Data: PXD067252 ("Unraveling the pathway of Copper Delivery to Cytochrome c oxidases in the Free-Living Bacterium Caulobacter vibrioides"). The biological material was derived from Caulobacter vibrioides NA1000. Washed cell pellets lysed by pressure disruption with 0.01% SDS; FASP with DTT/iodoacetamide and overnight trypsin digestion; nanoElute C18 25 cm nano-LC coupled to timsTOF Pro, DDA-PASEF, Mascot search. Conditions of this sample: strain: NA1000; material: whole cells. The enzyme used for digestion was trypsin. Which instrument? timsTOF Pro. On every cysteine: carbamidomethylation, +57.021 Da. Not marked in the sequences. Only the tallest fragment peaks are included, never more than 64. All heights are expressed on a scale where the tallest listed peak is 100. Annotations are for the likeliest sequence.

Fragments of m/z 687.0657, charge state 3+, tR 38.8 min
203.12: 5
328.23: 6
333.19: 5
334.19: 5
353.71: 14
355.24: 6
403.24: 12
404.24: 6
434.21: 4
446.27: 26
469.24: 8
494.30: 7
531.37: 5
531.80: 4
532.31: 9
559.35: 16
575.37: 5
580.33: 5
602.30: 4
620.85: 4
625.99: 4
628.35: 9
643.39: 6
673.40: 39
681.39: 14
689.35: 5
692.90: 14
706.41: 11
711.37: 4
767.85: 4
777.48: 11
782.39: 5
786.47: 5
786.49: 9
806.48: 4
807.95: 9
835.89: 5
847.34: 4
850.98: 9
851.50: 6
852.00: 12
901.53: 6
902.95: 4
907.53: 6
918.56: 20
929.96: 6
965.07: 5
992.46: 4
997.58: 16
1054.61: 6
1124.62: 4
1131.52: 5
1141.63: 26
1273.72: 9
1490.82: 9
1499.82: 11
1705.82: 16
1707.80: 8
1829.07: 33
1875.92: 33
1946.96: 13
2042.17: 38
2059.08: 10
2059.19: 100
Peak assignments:
* 203.12 = a2
* 333.19 = y3
* 353.71 = b6(2+)
* 403.24 = b7(2+)
* 446.27 = y4
* 494.30 = b9-H2O(2+)
* 531.80 = b10(2+)
* 559.35 = y5
* 580.33 = b11(2+)
* 628.35 = b12-H2O(2+)
* 643.39 = y18(3+)
* 673.40 = y6
* 681.39 = precursor-NH3(3+)
* 706.41 = b6
* 786.49 = y7
* 850.98 = y16(2+)
* 901.53 = b8-NH3
* 918.56 = b8
* 997.58 = y9
* 1054.61 = y10
* 1124.62 = y11-NH3
* 1141.63 = y11
* 1273.72 = b12
* 1490.82 = y14
* 1829.07 = y17
* 2059.19 = precursor
Hits:
1. MVKPIHVLSGPNLNLLGTR, probability 0.99
Modifications: none
Share of listed intensity explained: 57%
Backbone bonds with an ion: 15 of 18
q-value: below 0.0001
Protein match: 3-dehydroquinate dehydratase (aroQ, B8GWN2)
Protein positions: 1-19
Species: Caulobacter vibrioides
Apparently also in the isolation window: IAAVLQGQHDNYDIDLFK, charge 3, m/z 687.35; its peaks: b4 355.24, y14 1705.82, y16 1875.92, y17 1946.96